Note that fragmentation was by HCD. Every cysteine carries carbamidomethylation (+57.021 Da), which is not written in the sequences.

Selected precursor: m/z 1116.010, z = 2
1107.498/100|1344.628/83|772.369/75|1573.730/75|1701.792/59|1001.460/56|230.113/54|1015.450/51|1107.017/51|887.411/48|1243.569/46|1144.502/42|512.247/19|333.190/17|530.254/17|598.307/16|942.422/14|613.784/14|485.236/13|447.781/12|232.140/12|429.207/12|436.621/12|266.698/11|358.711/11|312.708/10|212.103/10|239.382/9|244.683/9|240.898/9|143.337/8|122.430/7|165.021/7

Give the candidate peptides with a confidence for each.
TQTQAGATQTVEQDSSHQTGR
Estimated confidence: 0.90
Other possibilities: none

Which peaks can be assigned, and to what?
212.103  b2-H2O
230.113  b2
232.140  y2
333.190  y3
429.207  internal QTQA
512.247  b5-H2O
530.254  b5
598.307  y5
613.784  y11-NH3²⁺
772.369  y7
887.411  b9
942.422  y18-NH3²⁺
1001.460  y19²⁺
1015.450  y9
1107.017  prec-H2O²⁺
1107.498  prec-NH3²⁺
1144.502  y10
1243.569  y11
1344.628  b13
1573.730  y14
1701.792  y16

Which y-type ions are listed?
y2, y3, y5, y7, y9, y10, y11, y14, y16 and y19.

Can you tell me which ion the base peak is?
The signal at m/z 1107.498 corresponds to prec-NH3²⁺, namely the whole peptide after loss of ammonia.

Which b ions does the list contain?
b2, b5, b9 and b13.